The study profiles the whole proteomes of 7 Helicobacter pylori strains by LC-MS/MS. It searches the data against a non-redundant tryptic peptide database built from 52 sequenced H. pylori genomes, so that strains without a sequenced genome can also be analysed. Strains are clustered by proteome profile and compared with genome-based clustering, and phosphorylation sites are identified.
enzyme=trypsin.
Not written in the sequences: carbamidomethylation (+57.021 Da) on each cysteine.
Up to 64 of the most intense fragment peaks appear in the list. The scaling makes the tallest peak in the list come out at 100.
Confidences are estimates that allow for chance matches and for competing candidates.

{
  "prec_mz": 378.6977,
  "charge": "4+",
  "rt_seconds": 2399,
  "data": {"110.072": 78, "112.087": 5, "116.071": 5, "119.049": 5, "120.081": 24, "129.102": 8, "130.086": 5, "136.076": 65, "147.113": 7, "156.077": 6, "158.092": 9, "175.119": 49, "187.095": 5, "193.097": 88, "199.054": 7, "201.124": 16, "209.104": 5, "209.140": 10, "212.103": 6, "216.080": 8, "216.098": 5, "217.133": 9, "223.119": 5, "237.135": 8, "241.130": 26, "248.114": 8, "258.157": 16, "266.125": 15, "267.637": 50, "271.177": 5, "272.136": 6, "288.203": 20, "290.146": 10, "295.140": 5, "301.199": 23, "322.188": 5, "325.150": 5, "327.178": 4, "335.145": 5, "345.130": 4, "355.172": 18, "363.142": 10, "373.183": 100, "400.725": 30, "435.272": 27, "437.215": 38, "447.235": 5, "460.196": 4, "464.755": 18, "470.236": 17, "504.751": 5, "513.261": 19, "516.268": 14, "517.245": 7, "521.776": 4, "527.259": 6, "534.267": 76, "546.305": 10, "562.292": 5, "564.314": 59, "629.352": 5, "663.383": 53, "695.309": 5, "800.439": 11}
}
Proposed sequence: TRDPNGAHVEFLR
ID confidence: near certain, 99%
Molecular formula: C65H102N22O20; Monoisotopic mass: 1510.7641 Da; Precursor mass error: -1.6 ppm; Intensity explained: 58%; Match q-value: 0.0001; Observed mass: 1510.762 Da; Order taken from the database: T1-R2, G6-A7
Labelled peaks: 175.119 (y1), 288.203 (y2), 435.272 (y3), 564.314 (y4), 663.383 (y5), 800.439 (y6), 400.725 (y6++), 464.755 (y8++), 521.776 (y9++), 258.157 (b2), 373.183 (b3), 187.095 (b3++), 470.236 (b4), 158.092 (y1-NH3), 271.177 (y2-NH3), 546.305 (y4-H2O), 513.261 (y9-NH3++), 241.130 (b2-NH3), 355.172 (b3-H2O), 695.309 (b7-NH3), 209.104 (internal AH), 209.140 (internal HV-CO), 212.103 (internal PN), 237.135 (internal HV), 266.125 (internal GAH), 272.136 (internal RD), 437.215 (internal AHVE), 110.072 (H immonium), 112.087 (R-NH3 immonium), 120.081 (F immonium)